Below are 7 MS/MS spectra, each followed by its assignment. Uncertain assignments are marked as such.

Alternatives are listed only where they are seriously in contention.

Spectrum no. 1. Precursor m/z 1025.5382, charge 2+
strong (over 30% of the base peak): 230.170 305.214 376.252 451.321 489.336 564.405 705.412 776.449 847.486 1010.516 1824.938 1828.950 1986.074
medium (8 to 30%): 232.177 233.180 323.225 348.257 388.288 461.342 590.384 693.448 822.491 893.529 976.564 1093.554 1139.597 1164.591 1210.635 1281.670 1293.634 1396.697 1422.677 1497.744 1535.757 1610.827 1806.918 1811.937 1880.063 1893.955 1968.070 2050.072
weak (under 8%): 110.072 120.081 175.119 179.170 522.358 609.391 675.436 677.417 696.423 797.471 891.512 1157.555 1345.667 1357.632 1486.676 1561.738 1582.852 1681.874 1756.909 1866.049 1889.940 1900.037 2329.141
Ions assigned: 451.321: y_1; 564.405: y_2; 693.448: y_3; 822.491: y_4; 893.529: y_5; 1345.667: y_9; 1561.738: y_11; 376.252: b_1; 489.336: b_2; 590.384: b_3; 705.412: b_4; 776.449: b_5; 847.486: b_6; 1010.516: b_7; 1157.555: b_8; 1357.632: b_10; 1486.676: b_11; 675.436: y_3-H2O; 976.564: y_6-CH4SO; 1139.597: y_7-CH4SO; 1210.635: y_8-CH4SO; 1281.670: y_9-CH4SO; 1396.697: y_10-CH4SO; 1497.744: y_11-CH4SO; 1610.827: y_12-CH4SO; 1093.554: b_8-CH4SO; 1164.591: b_9-CH4SO; 1293.634: b_10-CH4SO; 1422.677: b_11-CH4SO; 1535.757: b_12-CH4SO; 348.257: a_1; 461.342: a_2; 677.417: a_4; 2050.072: precursor; 305.214: whole tag
Rank 1: [TMTpro]-AITDAAM[Dioxidation]M[Oxidation]AEELK[TMTpro]
Conf.: highly likely

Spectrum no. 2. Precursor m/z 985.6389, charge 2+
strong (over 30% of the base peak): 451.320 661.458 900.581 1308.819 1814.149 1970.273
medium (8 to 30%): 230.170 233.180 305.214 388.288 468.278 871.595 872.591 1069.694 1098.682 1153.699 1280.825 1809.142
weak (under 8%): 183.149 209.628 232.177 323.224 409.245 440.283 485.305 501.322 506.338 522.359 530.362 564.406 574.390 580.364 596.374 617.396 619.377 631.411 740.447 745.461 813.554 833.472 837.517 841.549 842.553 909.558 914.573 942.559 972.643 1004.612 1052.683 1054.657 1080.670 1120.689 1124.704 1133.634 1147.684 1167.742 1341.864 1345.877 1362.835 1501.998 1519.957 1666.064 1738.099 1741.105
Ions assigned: 451.320: y_1; 564.406: y_2; 661.458: y_3; 871.595: y_5; 972.643: y_6; 1069.694: y_7; 1501.998: y_8; 468.278: b_1; 900.581: b_2; 1098.682: b_4; 1308.819: b_6; 1080.670: b_4-H2O; 440.283: a_1; 872.591: a_2; 1280.825: a_6; 409.245: int(PTPI); 530.362: int(K[TMTpro]P); 631.411: int(K[TMTpro]PT); 305.214: whole tag
Rank 1: [TMTpro]-YK[TMTpro]PTPIPIK[TMTpro] selected as M+1
Conf.: almost certain

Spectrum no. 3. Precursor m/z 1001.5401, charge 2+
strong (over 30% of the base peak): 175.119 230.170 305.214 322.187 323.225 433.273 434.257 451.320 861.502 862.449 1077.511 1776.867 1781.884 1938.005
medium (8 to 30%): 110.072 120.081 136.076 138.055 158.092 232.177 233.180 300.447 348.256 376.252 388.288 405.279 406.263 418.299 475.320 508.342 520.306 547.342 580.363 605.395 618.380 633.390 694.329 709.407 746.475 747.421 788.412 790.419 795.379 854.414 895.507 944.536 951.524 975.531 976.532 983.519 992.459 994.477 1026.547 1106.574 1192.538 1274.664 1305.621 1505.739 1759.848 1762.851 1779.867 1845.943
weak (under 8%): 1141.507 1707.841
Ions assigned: 451.320: y_1; 580.363: y_2; 709.407: y_3; 895.507: y_5; 1026.547: y_6; 434.257: b_1; 547.342: b_2; 618.380: b_3; 747.421: b_4; 862.449: b_5; 975.531: b_6; 1106.574: b_7; 1274.664: b_9-H2O; 406.263: a_1; 305.214: whole tag; 976.532: b_6 isotope
Rank 1: [TMTpro]-ELAEDIMSVEEK[TMTpro] selected as M+1
Conf.: almost certain

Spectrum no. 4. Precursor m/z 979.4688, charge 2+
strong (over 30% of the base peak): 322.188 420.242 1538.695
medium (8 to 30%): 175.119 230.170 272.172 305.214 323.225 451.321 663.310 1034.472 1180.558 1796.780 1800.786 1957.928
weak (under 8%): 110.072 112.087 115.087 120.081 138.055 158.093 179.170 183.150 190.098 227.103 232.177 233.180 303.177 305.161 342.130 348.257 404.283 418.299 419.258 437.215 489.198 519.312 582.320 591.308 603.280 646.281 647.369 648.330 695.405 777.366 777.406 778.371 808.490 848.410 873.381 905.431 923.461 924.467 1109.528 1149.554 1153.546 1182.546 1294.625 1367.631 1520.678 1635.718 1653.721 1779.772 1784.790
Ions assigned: 175.119: y_1; 322.188: y_2; 437.215: y_3; 663.310: y_5; 923.461: y_7; 1109.528: y_9; 1180.558: y_10; 420.242: b_1; 591.308: b_3; 648.330: b_4; 777.366: b_5; 848.410: b_6; 905.431: b_7; 1034.472: b_8; 1294.625: b_10; 158.093: y_1-NH3; 305.161: y_2-NH3; 646.281: y_5-NH3; 1520.678: y_14-NH3; 227.103: int(PE); 342.130: int(PED); 489.198: int(PEDF); 112.087: R-NH3 immonium; 120.081: F immonium; 305.214: whole tag; 778.371: b_5 isotope; 924.467: y_7 isotope
Rank 1: [TMTpro]-N[Deamidated]GNGEAGEFLPEDFR selected as M+1
Conf.: more likely than not
Other possibilities: [TMTpro]-NGN[Deamidated]GEAGEFLPEDFR selected as M+1 (less likely)

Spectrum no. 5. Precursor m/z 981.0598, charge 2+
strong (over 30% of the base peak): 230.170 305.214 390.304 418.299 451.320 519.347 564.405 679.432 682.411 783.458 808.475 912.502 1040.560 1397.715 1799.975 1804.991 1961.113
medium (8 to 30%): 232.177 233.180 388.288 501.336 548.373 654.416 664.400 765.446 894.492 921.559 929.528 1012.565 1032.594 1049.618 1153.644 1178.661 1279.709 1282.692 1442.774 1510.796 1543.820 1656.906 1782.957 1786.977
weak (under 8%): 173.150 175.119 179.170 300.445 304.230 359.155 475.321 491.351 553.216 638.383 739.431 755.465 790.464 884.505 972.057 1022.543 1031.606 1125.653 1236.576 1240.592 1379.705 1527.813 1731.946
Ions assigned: 451.320: y_1; 564.405: y_2; 679.432: y_3; 808.475: y_4; 921.559: y_5; 1049.618: y_6; 1178.661: y_7; 1279.709: y_8; 1442.774: y_9; 1543.820: y_10; 418.299: b_1; 519.347: b_2; 682.411: b_3; 783.458: b_4; 912.502: b_5; 1040.560: b_6; 1153.644: b_7; 1282.692: b_8; 1397.715: b_9; 1510.796: b_10; 790.464: y_4-H2O; 1031.606: y_6-H2O; 1032.594: y_6-NH3; 501.336: b_2-H2O; 664.400: b_3-H2O; 765.446: b_4-H2O; 894.492: b_5-H2O; 1022.543: b_6-H2O; 1379.705: b_9-H2O; 390.304: a_1; 491.351: a_2; 654.416: a_3; 755.465: a_4; 884.505: a_5; 1012.565: a_6; 1125.653: a_7; 972.057: precursor-H2O++; 1961.113: precursor; 359.155: int(TQ[Deamidated]Q); 305.214: whole tag
Rank 1: [TMTpro]-LTYTQ[Deamidated]QLEDLK[TMTpro]
Conf.: almost certain

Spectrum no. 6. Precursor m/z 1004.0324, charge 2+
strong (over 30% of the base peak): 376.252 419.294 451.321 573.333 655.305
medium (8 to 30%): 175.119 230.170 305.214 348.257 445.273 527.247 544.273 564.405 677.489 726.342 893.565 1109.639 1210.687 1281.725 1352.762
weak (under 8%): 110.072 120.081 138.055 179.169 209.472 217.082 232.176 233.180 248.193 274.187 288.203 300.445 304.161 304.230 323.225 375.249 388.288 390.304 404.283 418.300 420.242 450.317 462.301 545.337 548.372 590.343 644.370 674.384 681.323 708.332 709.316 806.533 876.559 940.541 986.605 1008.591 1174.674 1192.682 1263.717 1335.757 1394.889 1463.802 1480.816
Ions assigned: 451.321: y_1; 564.405: y_2; 677.489: y_3; 806.533: y_4; 893.565: y_5; 1008.591: y_6; 1109.639: y_7; 1210.687: y_8; 1281.725: y_9; 1352.762: y_10; 1480.816: y_11; 376.252: b_1; 527.247: b_2; 655.305: b_3; 726.342: b_4; 1192.682: y_8-H2O; 1263.717: y_9-H2O; 1463.802: y_11-NH3; 708.332: b_4-H2O; 709.316: b_4-NH3; 348.257: a_1; 217.082: int(TD); 305.214: whole tag
Rank 1: [+304.2071]-AC[+47.9847]QAATTDSELLK[+304.2071]
Conf.: about even

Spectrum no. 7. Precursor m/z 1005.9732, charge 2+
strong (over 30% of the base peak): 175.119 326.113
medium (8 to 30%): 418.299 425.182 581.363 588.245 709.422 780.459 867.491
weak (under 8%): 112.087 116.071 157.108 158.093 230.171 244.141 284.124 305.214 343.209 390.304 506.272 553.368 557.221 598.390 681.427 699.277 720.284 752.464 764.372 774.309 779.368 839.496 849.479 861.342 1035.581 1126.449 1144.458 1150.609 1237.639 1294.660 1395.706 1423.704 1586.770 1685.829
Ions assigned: 175.119: y_1; 326.113: y_2; 425.182: y_3; 588.245: y_4; 774.309: y_6; 861.342: y_7; 1144.458: y_10; 418.299: b_1; 581.363: b_2; 709.422: b_3; 780.459: b_4; 867.491: b_5; 1035.581: b_7; 1150.609: b_8; 1237.639: b_9; 1294.660: b_10; 1423.704: b_11; 1586.770: b_12; 1685.829: b_13; 157.108: y_1-H2O; 158.093: y_1-NH3; 699.277: y_5-H2O; 1126.449: y_10-H2O; 849.479: b_5-H2O; 390.304: a_1; 553.368: a_2; 681.427: a_3; 752.464: a_4; 839.496: a_5; 1395.706: a_11; 284.124: int(PAD); 557.221: int(PADSGE); 112.087: R-NH3 immonium; 305.214: whole tag
Rank 1: [+304.2071]-LYQASPADSGEYVC[+47.9847]R
Conf.: about even

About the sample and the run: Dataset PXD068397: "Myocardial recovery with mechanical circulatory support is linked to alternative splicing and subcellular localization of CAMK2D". The sample comes from Homo sapiens. Proteins were subjected to digestion with trypsin. Mass spectrometer: Q Exactive HF-X. Fragment peaks have been charge-reduced to 1+ wherever their charge could be determined.